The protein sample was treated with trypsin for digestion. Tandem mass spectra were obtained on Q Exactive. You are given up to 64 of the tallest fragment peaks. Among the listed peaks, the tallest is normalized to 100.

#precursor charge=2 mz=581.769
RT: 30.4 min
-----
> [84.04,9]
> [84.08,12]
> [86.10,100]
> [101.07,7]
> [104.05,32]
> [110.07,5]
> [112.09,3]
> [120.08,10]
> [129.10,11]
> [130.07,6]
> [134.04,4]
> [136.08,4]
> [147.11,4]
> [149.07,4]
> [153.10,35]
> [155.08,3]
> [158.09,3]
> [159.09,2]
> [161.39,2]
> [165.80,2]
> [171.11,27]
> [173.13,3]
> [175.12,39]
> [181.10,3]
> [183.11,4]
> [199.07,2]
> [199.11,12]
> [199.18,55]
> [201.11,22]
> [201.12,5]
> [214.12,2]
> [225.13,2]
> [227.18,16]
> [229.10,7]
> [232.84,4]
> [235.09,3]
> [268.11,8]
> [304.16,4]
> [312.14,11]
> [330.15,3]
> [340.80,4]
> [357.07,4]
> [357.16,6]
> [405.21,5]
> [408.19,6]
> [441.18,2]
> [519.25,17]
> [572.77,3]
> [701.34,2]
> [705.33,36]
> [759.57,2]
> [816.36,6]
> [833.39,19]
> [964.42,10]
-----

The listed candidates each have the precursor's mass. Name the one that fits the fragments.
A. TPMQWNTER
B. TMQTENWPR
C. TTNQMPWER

A - TPMQWNTER. Per candidate, the matched b and y ions number 9 for A, 2 for B and 2 for C.

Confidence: confident
Fragment annotation: y1 (175.12) | y2 (304.16) | y3 (405.21) | y4 (519.25) | y5 (705.33) | y6 (833.39) | y7 (964.42) | b2 (199.11) | b3 (330.15) | y1-NH3 (158.09) | y6-NH3 (816.36) | y6-H2O^2 (408.19) | b2-H2O (181.10) | b3-H2O (312.14) | b4-NH3 (441.18) | a2 (171.11) | precursor-H2O^2 (572.77) | int PMQ (357.16) | Imm-E-H2O (84.04) | Imm-Q (101.07) | Imm-M (104.05) | Imm-R-NH3 (112.09) | Imm-W (159.09)